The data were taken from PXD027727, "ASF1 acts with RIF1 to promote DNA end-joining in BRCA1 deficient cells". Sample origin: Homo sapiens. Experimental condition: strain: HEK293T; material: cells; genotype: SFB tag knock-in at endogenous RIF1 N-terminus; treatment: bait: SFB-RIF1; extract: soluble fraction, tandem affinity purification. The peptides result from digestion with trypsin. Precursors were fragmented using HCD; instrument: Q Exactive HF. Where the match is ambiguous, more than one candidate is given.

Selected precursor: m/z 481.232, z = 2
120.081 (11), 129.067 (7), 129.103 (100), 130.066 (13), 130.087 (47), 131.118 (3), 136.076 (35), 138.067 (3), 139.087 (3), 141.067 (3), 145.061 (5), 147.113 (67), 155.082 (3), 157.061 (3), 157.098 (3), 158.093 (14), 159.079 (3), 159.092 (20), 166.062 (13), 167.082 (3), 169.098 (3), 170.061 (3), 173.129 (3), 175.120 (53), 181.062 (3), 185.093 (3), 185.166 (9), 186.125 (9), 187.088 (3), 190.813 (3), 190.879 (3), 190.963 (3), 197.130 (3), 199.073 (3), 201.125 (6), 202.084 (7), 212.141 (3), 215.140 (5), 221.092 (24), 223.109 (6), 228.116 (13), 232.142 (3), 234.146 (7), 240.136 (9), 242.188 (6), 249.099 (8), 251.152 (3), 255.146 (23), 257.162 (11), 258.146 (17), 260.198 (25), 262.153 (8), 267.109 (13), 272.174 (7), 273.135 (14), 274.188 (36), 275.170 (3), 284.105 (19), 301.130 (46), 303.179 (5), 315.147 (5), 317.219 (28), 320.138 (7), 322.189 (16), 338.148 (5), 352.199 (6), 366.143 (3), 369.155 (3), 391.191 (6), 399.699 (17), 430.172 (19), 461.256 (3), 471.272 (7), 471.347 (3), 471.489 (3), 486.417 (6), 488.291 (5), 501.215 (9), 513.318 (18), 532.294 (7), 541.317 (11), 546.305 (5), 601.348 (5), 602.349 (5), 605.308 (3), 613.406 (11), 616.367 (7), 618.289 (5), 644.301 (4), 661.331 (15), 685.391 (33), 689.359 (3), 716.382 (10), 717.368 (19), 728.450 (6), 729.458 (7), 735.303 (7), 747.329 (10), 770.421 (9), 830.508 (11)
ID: YHEAWQK (99%)
Mods: none | Formula: C45H60N12O12 | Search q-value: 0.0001 | Source protein: CTP synthase 1 (CTPS1, P17812) | Location: 354-360 | Residues the ladder does not order: none
Fragment matches:
129.103 y1-H2O
130.087 y1-NH3
136.076 Y immonium
147.113 y1
159.092 W immonium
257.162 y2-H2O
258.146 y2-NH3
273.135 a2
275.170 y2
301.130 b2
320.138 internal-HEA-H2O
338.148 internal-HEA
391.191 y6-NH3^2
399.699 y6^2
430.172 b3
461.256 y3
501.215 b4
532.294 y4
644.301 y5-NH3
661.331 y5